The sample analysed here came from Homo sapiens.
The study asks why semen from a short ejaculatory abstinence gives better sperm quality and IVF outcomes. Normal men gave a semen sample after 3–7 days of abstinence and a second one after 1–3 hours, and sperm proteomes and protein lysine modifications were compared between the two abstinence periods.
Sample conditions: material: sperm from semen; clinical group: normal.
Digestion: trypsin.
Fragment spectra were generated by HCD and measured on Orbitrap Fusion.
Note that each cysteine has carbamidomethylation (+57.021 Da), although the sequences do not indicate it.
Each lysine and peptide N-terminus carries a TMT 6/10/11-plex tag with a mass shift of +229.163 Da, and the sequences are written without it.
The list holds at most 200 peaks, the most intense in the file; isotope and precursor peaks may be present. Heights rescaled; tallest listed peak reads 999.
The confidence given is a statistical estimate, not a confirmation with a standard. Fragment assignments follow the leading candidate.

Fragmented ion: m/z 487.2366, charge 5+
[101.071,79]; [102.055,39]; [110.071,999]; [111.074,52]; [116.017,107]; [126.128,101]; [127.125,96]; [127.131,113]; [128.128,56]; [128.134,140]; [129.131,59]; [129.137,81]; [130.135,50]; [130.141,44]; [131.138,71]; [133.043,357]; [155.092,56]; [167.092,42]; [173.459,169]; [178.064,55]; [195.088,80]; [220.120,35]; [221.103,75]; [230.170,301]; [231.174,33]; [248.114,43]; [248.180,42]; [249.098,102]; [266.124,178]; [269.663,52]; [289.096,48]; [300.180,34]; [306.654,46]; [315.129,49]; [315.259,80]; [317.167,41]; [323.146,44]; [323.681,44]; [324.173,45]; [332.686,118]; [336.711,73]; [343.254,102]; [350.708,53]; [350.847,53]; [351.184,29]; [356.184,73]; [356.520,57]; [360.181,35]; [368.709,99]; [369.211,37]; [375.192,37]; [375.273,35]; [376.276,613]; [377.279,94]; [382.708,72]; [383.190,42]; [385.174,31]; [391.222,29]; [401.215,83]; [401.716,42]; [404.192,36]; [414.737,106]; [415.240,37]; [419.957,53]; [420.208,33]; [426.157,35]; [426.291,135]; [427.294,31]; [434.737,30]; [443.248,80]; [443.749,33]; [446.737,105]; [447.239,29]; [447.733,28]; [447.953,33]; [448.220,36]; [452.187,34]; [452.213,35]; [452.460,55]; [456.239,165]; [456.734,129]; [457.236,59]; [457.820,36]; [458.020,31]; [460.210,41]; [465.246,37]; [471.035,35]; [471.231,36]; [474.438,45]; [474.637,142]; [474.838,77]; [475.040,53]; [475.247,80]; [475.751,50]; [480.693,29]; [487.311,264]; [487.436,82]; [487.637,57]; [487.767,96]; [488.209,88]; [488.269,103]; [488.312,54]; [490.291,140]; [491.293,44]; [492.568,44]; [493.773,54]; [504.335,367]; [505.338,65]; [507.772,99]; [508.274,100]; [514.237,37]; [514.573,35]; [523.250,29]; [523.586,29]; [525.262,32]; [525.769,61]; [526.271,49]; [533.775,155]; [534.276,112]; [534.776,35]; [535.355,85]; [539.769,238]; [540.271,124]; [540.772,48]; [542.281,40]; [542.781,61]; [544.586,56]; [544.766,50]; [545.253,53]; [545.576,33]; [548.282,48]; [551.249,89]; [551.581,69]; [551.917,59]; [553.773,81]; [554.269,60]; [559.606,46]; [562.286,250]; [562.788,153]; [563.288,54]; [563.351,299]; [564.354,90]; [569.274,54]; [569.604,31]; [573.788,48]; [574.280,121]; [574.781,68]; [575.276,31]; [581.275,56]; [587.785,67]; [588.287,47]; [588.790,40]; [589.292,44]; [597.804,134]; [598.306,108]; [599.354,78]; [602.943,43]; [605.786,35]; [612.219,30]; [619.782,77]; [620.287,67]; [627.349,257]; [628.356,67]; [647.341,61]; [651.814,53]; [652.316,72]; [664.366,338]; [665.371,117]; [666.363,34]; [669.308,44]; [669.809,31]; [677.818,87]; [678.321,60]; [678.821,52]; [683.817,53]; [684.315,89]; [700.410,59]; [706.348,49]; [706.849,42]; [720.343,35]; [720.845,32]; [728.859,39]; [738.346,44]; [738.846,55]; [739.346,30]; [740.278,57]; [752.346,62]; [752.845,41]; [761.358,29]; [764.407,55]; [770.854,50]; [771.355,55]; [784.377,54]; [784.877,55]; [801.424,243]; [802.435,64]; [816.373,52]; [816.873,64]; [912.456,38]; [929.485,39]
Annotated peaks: immonium H = 110.071 | y1 = 376.276 | y2 = 504.335 | immonium C(cam) = 133.043 | y3 = 664.366 | intact tag = 230.170 | b3-CH4SO = 563.351 | b3 = 627.349 | y7++ = 562.286 | y4 = 801.424 | b7++ = 539.769 | int. HQ = 266.124 | y6++ = 533.775 | y7++ isotope = 562.788 | b2 = 490.291 | reporter ion = 128.134 | b2-CH4SO = 426.291 | y8++ = 597.804 | y5-NH3++ = 456.734 | b7++ isotope = 540.271 | y3++ = 332.686 | y3 isotope = 665.371 | reporter ion = 127.131 | y6++ isotope = 534.276 | y8++ isotope = 598.306 | b5++ = 446.737 | b1 = 343.254 | reporter ion = 126.128 | reporter ion = 127.125 | y1 isotope = 377.279 | b3-CH4SO isotope = 564.354 | y9++ = 677.818 | y4++ = 401.215 | reporter ion = 129.137 | y7-NH3++ = 553.773 | b6++ = 475.247 | int. GH = 195.088 | a1 = 315.259 | immonium Q = 101.071 | a3 = 599.354 | b8++ = 619.782 | y6+++ = 356.184 | b4++ = 382.708 | reporter ion = 131.138 | b3 isotope = 628.356 | b8++ isotope = 620.287 | y2 isotope = 505.338 | b12++ isotope = 816.873 | b11++ = 752.346 | y3-NH3 = 647.341 | y7-NH3++ isotope = 554.269 | y9++ isotope = 678.321 | b4-CH4SO = 700.410 | y5-NH3++ isotope = 457.236 | reporter ion = 129.131 | y6+++ isotope = 356.520 | reporter ion = 128.128 | b12+++ = 544.586 | y11++ isotope = 771.355 | b4 = 764.407 | y7++ 2nd isotope = 563.288 | b10++ = 683.817 | b12++ = 816.373 | immonium H isotope = 111.074 | y9++ 2nd isotope = 678.821 | b6++ isotope = 475.751 | reporter ion = 130.135 | y11++ = 770.854 | int. QGE = 315.129 | b7++ 2nd isotope = 540.772 | int. CQ = 289.096 | y3-NH3++ = 324.173 | precursor-CH4SO^5 = 474.438 | int. HQG = 323.146 | reporter ion = 130.141 | y9-NH3++ = 669.308 | b2 isotope = 491.293 | int. GH-CO = 167.092 | y4++ isotope = 401.716 | b6+++ = 317.167 | b11++ isotope = 752.845 | y5 = 929.485 | immonium E = 102.055 | y5-NH3 = 912.456 | y11+++ = 514.237 | y7+++ = 375.192 | y5++ = 465.246 | int. QHC = 426.157 | b7+++ = 360.181 | y11+++ isotope = 514.573 | y9+++ = 452.213 | y6++ 2nd isotope = 534.776 | int. HQGE = 452.187 | intact tag isotope = 231.174 | y6-NH3++ = 525.262 | b2-CH4SO isotope = 427.294 | y9-NH3++ isotope = 669.809 | b5++ isotope = 447.239
Match: LM[Oxidation]HHQGECAGHQHCQK, probability 99%
Mods: oxidation on M2
Formula: C94[13C]8H160N32[15N]2O29S3
Calculated mass: 2431.1462 Da
Error: +0.2 ppm
Explained intensity: 63%
Cleavages seen: 15 of 15
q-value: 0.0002
Species: Homo sapiens